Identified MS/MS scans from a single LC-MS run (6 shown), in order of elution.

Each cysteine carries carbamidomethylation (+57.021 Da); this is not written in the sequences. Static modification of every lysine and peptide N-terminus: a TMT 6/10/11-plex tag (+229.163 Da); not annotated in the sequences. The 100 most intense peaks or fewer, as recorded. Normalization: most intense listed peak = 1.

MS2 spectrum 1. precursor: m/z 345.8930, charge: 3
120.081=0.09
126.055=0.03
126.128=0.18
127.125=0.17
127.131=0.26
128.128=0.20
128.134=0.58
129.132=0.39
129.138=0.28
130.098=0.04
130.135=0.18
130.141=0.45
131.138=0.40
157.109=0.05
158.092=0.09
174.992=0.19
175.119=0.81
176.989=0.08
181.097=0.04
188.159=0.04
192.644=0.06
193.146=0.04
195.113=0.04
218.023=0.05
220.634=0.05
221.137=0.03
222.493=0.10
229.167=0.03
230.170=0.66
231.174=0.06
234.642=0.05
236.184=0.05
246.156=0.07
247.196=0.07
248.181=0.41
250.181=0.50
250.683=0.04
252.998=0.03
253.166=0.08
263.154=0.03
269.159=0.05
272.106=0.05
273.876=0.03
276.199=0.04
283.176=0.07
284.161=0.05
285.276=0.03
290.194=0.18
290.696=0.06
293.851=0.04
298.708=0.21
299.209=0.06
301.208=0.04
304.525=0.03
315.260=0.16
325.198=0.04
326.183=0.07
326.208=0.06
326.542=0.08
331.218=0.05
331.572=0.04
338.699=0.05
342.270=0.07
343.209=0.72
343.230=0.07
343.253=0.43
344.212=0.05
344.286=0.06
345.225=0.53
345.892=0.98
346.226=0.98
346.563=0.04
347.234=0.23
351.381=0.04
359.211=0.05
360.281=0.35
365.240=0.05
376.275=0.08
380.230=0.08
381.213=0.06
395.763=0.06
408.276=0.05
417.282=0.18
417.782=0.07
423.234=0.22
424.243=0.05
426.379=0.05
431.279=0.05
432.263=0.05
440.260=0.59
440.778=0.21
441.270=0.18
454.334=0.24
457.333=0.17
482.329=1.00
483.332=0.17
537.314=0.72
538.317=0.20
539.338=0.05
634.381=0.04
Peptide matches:
1. LRPPPAR, 99%
Annotated peaks:
* 175.119 = y1
* 246.156 = y2
* 343.209 = y3
* 440.260 = y4
* 220.634 = y4(2+)
* 537.314 = y5
* 269.159 = y5(2+)
* 343.253 = b1
* 250.181 = b2(2+)
* 298.708 = b3(2+)
* 395.763 = b5(2+)
* 431.279 = b6(2+)
* 157.109 = y1-H2O
* 158.092 = y1-NH3
* 325.198 = y3-H2O
* 326.183 = y3-NH3
* 423.234 = y4-NH3
* 338.699 = y6-NH3(2+)
* 482.329 = b2-NH3
* 290.194 = b3-NH3(2+)
* 315.260 = a1
* 345.892 = precursor(3+)
* 195.113 = internal PP
* 230.170 = tag ion
* 126.128 = reporter
* 127.125 = reporter
* 127.131 = reporter
* 128.128 = reporter
* 128.134 = reporter
* 129.132 = reporter
* 129.138 = reporter
* 130.135 = reporter
* 130.141 = reporter
* 131.138 = reporter
* 231.174 = tag ion iso1
* 250.683 = b2(2+) iso1
* 290.696 = b3-NH3(2+) iso1
* 299.209 = b3(2+) iso1
* 344.212 = y3 iso1
* 346.226 = precursor(3+) iso1
* 346.563 = precursor(3+) iso2
* 483.332 = b2-NH3 iso1
* 538.317 = y5 iso1

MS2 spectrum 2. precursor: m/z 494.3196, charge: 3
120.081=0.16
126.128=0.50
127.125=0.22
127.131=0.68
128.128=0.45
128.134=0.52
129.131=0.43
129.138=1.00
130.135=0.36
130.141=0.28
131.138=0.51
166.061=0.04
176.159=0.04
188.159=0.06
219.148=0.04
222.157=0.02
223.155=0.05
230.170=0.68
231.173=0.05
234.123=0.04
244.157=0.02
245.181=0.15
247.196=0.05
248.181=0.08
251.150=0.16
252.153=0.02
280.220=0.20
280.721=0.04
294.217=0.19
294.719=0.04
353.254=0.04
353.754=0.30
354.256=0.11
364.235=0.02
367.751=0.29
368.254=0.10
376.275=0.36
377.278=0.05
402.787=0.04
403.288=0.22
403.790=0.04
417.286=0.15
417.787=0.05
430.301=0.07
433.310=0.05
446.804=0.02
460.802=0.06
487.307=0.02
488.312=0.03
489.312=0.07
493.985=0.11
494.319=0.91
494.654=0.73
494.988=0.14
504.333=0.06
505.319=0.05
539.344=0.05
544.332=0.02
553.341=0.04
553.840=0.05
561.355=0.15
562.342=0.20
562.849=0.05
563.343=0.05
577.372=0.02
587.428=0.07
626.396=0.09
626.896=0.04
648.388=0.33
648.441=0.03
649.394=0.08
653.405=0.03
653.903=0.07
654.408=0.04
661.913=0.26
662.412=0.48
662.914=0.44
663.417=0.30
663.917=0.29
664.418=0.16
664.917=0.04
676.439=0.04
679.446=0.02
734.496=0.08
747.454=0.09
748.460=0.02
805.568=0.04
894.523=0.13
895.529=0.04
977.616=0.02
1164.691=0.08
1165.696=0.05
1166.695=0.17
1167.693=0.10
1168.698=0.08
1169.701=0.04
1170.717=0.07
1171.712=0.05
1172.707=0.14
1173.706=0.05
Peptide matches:
1. KFVSGQK, 99%
Annotated peaks:
* 376.275 = y1
* 504.333 = y2
* 561.355 = y3
* 648.388 = y4
* 747.454 = y5
* 894.523 = y6
* 587.428 = b1
* 294.217 = b1(2+)
* 734.496 = b2
* 367.751 = b2(2+)
* 417.286 = b3(2+)
* 460.802 = b4(2+)
* 977.616 = b5
* 489.312 = b5(2+)
* 553.341 = b6(2+)
* 487.307 = y2-NH3
* 244.157 = y2-NH3(2+)
* 544.332 = y3-NH3
* 805.568 = a3
* 488.312 = precursor-H2O(3+)
* 494.319 = precursor(3+)
* 120.081 = immonium F
* 230.170 = tag ion
* 126.128 = reporter
* 127.125 = reporter
* 127.131 = reporter
* 128.128 = reporter
* 128.134 = reporter
* 129.131 = reporter
* 129.138 = reporter
* 130.135 = reporter
* 130.141 = reporter
* 131.138 = reporter
* 231.173 = tag ion iso1
* 294.719 = b1(2+) iso1
* 368.254 = b2(2+) iso1
* 377.278 = y1 iso1
* 417.787 = b3(2+) iso1
* 494.654 = precursor(3+) iso1
* 494.988 = precursor(3+) iso2
* 553.840 = b6(2+) iso1
* 649.394 = y4 iso1
* 748.460 = y5 iso1
* 895.529 = y6 iso1

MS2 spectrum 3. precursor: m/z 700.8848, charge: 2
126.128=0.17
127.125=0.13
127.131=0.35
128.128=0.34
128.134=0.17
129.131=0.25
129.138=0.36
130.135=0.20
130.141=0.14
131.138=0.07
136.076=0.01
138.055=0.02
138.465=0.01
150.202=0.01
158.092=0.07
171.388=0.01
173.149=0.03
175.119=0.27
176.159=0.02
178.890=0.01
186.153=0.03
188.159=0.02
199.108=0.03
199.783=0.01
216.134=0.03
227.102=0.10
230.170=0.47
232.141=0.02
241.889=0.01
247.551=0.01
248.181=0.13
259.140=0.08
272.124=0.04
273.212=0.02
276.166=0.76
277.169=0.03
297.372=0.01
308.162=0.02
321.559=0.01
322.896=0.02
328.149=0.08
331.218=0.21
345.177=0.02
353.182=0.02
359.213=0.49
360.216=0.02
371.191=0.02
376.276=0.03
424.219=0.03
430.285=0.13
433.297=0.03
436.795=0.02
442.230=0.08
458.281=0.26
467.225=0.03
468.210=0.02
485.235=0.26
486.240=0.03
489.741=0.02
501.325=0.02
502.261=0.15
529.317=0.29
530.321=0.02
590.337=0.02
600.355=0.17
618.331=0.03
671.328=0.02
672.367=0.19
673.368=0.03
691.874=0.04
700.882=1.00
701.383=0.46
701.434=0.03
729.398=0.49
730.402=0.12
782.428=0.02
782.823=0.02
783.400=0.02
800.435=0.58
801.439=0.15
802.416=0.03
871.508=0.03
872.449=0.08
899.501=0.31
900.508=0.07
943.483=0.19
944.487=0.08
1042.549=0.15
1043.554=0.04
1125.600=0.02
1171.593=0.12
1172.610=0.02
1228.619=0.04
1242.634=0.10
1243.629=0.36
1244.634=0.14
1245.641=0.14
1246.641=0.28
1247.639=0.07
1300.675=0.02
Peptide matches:
1. EVAAEAVPETR, 99%
Annotated peaks:
* 175.119 = y1
* 276.166 = y2
* 502.261 = y4
* 672.367 = y6
* 872.449 = y8
* 943.483 = y9
* 1042.549 = y10
* 359.213 = b1
* 458.281 = b2
* 529.317 = b3
* 600.355 = b4
* 729.398 = b5
* 800.435 = b6
* 899.501 = b7
* 1125.600 = b9
* 158.092 = y1-NH3
* 259.140 = y2-NH3
* 485.235 = y4-NH3
* 783.400 = y7-H2O
* 782.428 = b6-H2O
* 331.218 = a1
* 430.285 = a2
* 501.325 = a3
* 871.508 = a7
* 691.874 = precursor-H2O(2+)
* 700.882 = precursor(2+)
* 199.108 = internal PE-CO
* 227.102 = internal PE
* 272.124 = internal AAE
* 328.149 = internal PET
* 371.191 = internal VAAE
* 230.170 = tag ion
* 126.128 = reporter
* 127.125 = reporter
* 127.131 = reporter
* 128.128 = reporter
* 128.134 = reporter
* 129.131 = reporter
* 129.138 = reporter
* 130.135 = reporter
* 130.141 = reporter
* 131.138 = reporter
* 277.169 = y2 iso1
* 360.216 = b1 iso1
* 486.240 = y4-NH3 iso1
* 530.321 = b3 iso1
* 673.368 = y6 iso1
* 701.383 = precursor(2+) iso1
* 730.402 = b5 iso1
* 801.439 = b6 iso1
* 900.508 = b7 iso1
* 944.487 = y9 iso1
* 1043.554 = y10 iso1

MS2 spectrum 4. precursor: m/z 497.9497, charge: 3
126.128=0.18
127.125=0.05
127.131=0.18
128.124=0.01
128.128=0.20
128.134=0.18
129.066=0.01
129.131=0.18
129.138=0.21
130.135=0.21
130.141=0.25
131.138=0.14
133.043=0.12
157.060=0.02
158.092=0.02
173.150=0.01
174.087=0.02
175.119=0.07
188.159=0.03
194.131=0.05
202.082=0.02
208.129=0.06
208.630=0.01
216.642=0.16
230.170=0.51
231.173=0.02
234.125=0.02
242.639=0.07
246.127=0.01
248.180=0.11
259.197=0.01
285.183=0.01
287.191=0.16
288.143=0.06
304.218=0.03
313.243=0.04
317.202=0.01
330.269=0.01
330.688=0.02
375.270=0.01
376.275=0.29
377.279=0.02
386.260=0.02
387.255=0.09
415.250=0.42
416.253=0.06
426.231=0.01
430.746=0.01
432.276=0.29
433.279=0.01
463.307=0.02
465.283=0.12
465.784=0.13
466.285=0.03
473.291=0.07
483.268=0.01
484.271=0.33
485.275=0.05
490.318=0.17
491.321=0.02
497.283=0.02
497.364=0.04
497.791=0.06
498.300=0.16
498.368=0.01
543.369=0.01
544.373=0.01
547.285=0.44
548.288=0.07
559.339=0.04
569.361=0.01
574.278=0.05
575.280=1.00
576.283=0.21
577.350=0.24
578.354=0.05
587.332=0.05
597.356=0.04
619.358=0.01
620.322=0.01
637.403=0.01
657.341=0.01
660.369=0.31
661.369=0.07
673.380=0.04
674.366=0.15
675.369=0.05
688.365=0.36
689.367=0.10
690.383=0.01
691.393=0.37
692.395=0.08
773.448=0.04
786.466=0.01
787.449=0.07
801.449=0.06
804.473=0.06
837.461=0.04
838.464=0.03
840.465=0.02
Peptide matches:
1. GQCIINSNK, 99%
Annotated peaks:
* 376.275 = y1
* 490.318 = y2
* 577.350 = y3
* 691.393 = y4
* 804.473 = y5
* 287.191 = b1
* 415.250 = b2
* 575.280 = b3
* 688.365 = b4
* 801.449 = b5
* 473.291 = y2-NH3
* 559.339 = y3-H2O
* 673.380 = y4-H2O
* 674.366 = y4-NH3
* 786.466 = y5-H2O
* 787.449 = y5-NH3
* 259.197 = a1
* 387.255 = a2
* 547.285 = a3
* 660.369 = a4
* 773.448 = a5
* 174.087 = internal NS-CO
* 202.082 = internal NS
* 133.043 = immonium C(cam)
* 230.170 = tag ion
* 126.128 = reporter
* 127.125 = reporter
* 127.131 = reporter
* 128.124 = reporter
* 128.128 = reporter
* 128.134 = reporter
* 129.131 = reporter
* 129.138 = reporter
* 130.135 = reporter
* 130.141 = reporter
* 131.138 = reporter
* 231.173 = tag ion iso1
* 377.279 = y1 iso1
* 416.253 = b2 iso1
* 491.321 = y2 iso1
* 548.288 = a3 iso1
* 576.283 = b3 iso1
* 578.354 = y3 iso1
* 661.369 = a4 iso1
* 675.369 = y4-NH3 iso1
* 689.367 = b4 iso1
* 692.395 = y4 iso1

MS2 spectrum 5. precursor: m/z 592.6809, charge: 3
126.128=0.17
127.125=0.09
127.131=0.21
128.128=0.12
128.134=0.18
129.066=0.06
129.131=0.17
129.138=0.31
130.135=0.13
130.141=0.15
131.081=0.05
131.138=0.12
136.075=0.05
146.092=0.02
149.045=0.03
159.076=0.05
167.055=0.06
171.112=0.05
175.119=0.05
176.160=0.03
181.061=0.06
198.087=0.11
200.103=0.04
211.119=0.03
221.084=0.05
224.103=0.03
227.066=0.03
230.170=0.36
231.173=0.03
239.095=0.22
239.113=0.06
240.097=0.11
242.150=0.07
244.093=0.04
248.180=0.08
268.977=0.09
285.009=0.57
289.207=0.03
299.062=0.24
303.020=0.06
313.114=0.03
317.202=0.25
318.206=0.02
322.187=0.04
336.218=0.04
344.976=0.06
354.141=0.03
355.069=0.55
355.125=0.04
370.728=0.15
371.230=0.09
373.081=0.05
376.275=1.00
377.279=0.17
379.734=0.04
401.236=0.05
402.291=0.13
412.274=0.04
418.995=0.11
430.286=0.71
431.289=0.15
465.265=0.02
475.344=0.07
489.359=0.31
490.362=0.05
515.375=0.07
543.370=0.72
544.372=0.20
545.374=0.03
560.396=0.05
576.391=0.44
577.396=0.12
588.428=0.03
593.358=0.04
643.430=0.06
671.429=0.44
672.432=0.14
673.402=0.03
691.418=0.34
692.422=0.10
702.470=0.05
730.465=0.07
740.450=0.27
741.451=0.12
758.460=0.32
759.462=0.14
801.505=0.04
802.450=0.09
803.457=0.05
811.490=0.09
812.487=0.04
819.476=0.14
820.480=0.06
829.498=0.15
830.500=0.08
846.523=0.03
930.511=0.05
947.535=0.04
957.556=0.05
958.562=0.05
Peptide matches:
1. SIIQSAQQDSIK, 99%
Annotated peaks:
* 376.275 = y1
* 489.359 = y2
* 576.391 = y3
* 691.418 = y4
* 819.476 = y5
* 947.535 = y6
* 317.202 = b1
* 430.286 = b2
* 543.370 = b3
* 671.429 = b4
* 758.460 = b5
* 829.498 = b6
* 957.556 = b7
* 673.402 = y4-H2O
* 802.450 = y5-NH3
* 401.236 = y5-H2O(2+)
* 930.511 = y6-NH3
* 465.265 = y6-H2O(2+)
* 412.274 = b2-H2O
* 740.450 = b5-H2O
* 811.490 = b6-H2O
* 289.207 = a1
* 402.291 = a2
* 515.375 = a3
* 643.430 = a4
* 730.465 = a5
* 801.505 = a6
* 131.081 = internal SA-CO
* 159.076 = internal SA
* 200.103 = internal AQ
* 242.150 = internal IQ
* 244.093 = internal QD
* 230.170 = tag ion
* 126.128 = reporter
* 127.125 = reporter
* 127.131 = reporter
* 128.128 = reporter
* 128.134 = reporter
* 129.131 = reporter
* 129.138 = reporter
* 130.135 = reporter
* 130.141 = reporter
* 131.138 = reporter
* 231.173 = tag ion iso1
* 318.206 = b1 iso1
* 377.279 = y1 iso1
* 431.289 = b2 iso1
* 490.362 = y2 iso1
* 544.372 = b3 iso1
* 545.374 = b3 iso2
* 577.396 = y3 iso1
* 672.432 = b4 iso1
* 692.422 = y4 iso1
* 741.451 = b5-H2O iso1
* 759.462 = b5 iso1
* 803.457 = y5-NH3 iso1
* 812.487 = b6-H2O iso1
* 820.480 = y5 iso1
* 830.500 = b6 iso1
* 958.562 = b7 iso1

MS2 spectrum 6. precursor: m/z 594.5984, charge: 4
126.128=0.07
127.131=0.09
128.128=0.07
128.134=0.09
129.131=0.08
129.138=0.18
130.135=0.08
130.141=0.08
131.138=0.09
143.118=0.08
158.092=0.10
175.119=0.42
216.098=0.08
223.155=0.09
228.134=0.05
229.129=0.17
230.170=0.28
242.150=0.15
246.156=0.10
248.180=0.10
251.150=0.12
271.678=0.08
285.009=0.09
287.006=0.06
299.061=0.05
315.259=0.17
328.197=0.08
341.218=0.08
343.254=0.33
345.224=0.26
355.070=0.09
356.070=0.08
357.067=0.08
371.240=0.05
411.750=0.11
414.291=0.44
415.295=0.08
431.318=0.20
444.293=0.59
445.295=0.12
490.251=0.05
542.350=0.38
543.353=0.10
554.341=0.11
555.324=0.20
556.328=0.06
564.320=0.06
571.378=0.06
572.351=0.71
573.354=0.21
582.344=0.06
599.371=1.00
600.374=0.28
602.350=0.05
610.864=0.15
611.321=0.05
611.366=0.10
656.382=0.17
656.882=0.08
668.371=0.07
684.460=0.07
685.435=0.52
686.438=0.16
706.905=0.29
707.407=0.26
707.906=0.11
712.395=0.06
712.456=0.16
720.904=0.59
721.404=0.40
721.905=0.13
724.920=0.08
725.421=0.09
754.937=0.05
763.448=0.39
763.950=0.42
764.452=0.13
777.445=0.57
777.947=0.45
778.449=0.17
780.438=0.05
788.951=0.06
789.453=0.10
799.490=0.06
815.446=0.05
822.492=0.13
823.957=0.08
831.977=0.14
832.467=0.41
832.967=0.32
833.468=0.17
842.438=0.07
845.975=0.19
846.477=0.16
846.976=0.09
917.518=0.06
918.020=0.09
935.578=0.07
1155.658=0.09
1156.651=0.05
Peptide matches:
1. LAQGISQLDRELHLQVVAR, 99%
Annotated peaks:
* 175.119 = y1
* 246.156 = y2
* 345.224 = y3
* 444.293 = y4
* 572.351 = y5
* 685.435 = y6
* 822.492 = y7
* 411.750 = y7(2+)
* 935.578 = y8
* 610.864 = y10(2+)
* 668.371 = y11(2+)
* 724.920 = y12(2+)
* 788.951 = y13(2+)
* 832.467 = y14(2+)
* 917.518 = y16(2+)
* 343.254 = b1
* 414.291 = b2
* 542.350 = b3
* 599.371 = b4
* 712.456 = b5
* 799.490 = b6
* 1155.658 = b9
* 656.382 = b10(2+)
* 720.904 = b11(2+)
* 777.445 = b12(2+)
* 845.975 = b13(2+)
* 564.320 = b13(3+)
* 158.092 = y1-NH3
* 229.129 = y2-NH3
* 328.197 = y3-NH3
* 555.324 = y5-NH3
* 602.350 = y10-NH3(2+)
* 780.438 = y13-NH3(2+)
* 823.957 = y14-NH3(2+)
* 582.344 = b4-NH3
* 712.395 = b11-NH3(2+)
* 315.259 = a1
* 571.378 = a4
* 684.460 = a5
* 216.098 = internal SQ
* 223.155 = internal LH-CO
* 228.134 = internal QV
* 242.150 = internal QL
* 251.150 = internal LH
* 341.218 = internal LQV
* 230.170 = tag ion
* 126.128 = reporter
* 127.131 = reporter
* 128.128 = reporter
* 128.134 = reporter
* 129.131 = reporter
* 129.138 = reporter
* 130.135 = reporter
* 130.141 = reporter
* 131.138 = reporter
* 415.295 = b2 iso1
* 445.295 = y4 iso1
* 543.353 = b3 iso1
* 556.328 = y5-NH3 iso1
* 573.354 = y5 iso1
* 600.374 = b4 iso1
* 611.366 = y10(2+) iso1
* 656.882 = b10(2+) iso1
* 686.438 = y6 iso1
* 721.404 = b11(2+) iso1
* 721.905 = b11(2+) iso2
* 725.421 = y12(2+) iso1
* 777.947 = b12(2+) iso1
* 778.449 = b12(2+) iso2
* 789.453 = y13(2+) iso1
* 832.967 = y14(2+) iso1
* 833.468 = y14(2+) iso2
* 846.477 = b13(2+) iso1
* 846.976 = b13(2+) iso2
* 918.020 = y16(2+) iso1
* 1156.651 = b9 iso1

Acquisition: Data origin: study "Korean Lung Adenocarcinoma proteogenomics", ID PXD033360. The biological source of the sample is Homo sapiens. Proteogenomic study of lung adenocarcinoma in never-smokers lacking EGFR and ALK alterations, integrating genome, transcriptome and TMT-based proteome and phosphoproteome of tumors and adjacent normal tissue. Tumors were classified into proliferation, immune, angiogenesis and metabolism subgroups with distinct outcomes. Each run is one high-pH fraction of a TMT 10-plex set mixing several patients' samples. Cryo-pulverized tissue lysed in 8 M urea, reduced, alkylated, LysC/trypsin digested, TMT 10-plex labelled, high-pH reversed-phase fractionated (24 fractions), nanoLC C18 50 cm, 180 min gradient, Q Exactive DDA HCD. Recorded for this sample: material: lung tissue; clinical group: never-smoker lung adenocarcinoma without EGFR or ALK alteration; extract: tryptic peptides, high-pH reversed-phase fraction, global proteome; fraction: 5. The enzyme used for digestion was trypsin. Instrument and fragmentation method: Q Exactive, HCD.